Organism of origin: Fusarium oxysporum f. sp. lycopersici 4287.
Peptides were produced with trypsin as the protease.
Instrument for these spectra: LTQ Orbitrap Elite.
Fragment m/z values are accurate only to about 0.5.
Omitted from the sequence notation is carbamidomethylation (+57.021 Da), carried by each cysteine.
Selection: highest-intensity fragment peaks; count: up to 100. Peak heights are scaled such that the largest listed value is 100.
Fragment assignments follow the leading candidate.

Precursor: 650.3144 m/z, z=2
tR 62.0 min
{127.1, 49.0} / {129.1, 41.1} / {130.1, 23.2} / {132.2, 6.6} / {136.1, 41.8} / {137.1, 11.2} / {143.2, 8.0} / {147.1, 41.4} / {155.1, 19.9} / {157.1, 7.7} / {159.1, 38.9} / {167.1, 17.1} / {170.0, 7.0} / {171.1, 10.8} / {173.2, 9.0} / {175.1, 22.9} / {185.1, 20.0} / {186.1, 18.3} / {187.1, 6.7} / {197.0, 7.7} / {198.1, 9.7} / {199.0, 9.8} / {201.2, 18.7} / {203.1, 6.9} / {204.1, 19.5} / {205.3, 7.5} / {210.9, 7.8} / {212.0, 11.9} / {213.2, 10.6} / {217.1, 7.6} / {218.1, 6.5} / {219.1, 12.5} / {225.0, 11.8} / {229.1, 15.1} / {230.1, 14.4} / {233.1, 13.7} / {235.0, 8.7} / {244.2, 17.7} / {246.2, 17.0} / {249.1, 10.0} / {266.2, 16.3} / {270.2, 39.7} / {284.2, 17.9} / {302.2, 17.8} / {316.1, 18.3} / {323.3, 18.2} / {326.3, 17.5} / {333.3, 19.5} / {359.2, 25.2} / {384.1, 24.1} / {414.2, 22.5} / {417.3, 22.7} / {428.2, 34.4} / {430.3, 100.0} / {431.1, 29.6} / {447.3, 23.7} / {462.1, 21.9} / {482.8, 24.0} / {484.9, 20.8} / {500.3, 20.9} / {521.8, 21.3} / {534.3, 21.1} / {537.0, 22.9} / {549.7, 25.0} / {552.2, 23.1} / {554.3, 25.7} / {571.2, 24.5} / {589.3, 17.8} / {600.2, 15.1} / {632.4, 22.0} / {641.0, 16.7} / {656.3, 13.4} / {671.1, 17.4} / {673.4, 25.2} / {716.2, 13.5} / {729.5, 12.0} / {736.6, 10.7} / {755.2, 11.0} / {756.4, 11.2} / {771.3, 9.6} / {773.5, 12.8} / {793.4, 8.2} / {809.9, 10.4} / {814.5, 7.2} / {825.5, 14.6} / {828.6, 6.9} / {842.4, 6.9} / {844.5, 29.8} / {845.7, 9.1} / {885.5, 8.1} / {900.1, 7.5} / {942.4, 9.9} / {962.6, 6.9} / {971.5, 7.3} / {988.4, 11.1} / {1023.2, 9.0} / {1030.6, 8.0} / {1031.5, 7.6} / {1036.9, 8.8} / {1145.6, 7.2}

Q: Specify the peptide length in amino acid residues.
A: It has 12 residues.

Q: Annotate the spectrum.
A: [(127.1, "a2"), (129.1, "y1-H2O"), (147.1, "y1"), (155.1, "b2"), (159.1, "immonium W"), (246.2, "y2"), (270.2, "b3"), (333.3, "y3"), (428.2, "a4"), (430.3, "y4"), (431.1, "y4 iso1"), (571.2, "b5"), (729.5, "y7"), (771.3, "b7"), (842.4, "a8"), (844.5, "y8"), (845.7, "y8 iso1"), (1030.6, "y9"), (1145.6, "y10")]

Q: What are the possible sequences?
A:
1. GPDWDEAVPSVK (prob. 99%)